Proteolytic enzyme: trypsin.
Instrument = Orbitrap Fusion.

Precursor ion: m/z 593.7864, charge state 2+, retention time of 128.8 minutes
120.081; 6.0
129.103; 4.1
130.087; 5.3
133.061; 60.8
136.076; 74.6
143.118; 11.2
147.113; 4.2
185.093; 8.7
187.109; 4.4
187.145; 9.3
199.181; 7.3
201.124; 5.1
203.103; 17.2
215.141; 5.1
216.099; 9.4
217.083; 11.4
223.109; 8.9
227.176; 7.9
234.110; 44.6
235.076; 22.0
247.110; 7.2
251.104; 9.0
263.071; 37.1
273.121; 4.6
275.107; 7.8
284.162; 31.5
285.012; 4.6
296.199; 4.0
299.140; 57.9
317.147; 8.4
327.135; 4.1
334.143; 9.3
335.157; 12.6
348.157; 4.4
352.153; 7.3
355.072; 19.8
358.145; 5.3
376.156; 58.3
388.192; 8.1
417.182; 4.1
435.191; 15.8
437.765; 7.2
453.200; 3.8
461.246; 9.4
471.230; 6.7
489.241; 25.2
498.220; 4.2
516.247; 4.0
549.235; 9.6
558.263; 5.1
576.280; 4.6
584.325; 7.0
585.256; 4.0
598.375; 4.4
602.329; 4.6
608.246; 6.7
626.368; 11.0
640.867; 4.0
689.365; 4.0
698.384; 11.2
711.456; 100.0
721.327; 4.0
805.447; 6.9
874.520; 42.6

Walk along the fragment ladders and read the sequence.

Precursor m/z = 593.7864, charge = 2+, neutral mass = 1185.558 Da.

y series (read from the C-terminus; start 19.018, water plus a proton):
y1 133.061: +114.043 = N
y2 234.110: +101.049 = T
y3 335.157: +101.047 = T
y4 498.220: +163.063 = Y
y5 585.256: +87.036 = S
MH+ - last y ion: 601.31 = a gap of unknown composition

b series (read from the N-terminus; start 1.007, a proton):
b2 263.071: +262.064 = perhaps C(+58.01) + T, or D + M(+15.99), or M + M (order unknown)
b3 376.156: +113.085 = L/I
b4 489.241: +113.085 = L/I
b5 602.329: +113.088 = L/I
b6 689.365: +87.036 = S

That gives <262.064>LLLSYTTN; these steps do not settle the rest. L = Leu or Ile.

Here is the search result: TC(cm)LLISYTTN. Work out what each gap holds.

262.064: TC(cm), 262.062 by calculation
The whole peptide comes to 1185.559 Da, against 1185.558 measured.

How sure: 99%
Fragment annotation: 133.061: y1 | 136.076: imm(Y) | 185.093: int TT-H2O | 199.181: int LL-CO | 201.124: int IS | 203.103: int TT | 216.099: y2-H2O | 217.083: y2-NH3 | 223.109: int SY-CO | 227.176: int LL | 234.110: y2 | 235.076: a2 | 247.110: int C(cm)L-CO | 251.104: int SY | 263.071: b2 | 275.107: int C(cm)L | 317.147: y3-H2O | 334.143: int SYT-H2O | 335.157: y3 | 348.157: a3 | 352.153: int SYT | 358.145: b3-H2O | 376.156: b3 | 388.192: int C(cm)LL | 453.200: int SYTT | 461.246: a4 | 471.230: b4-H2O | 489.241: b4 | 498.220: y4 | 585.256: y5 | 602.329: b5 | 689.365: b6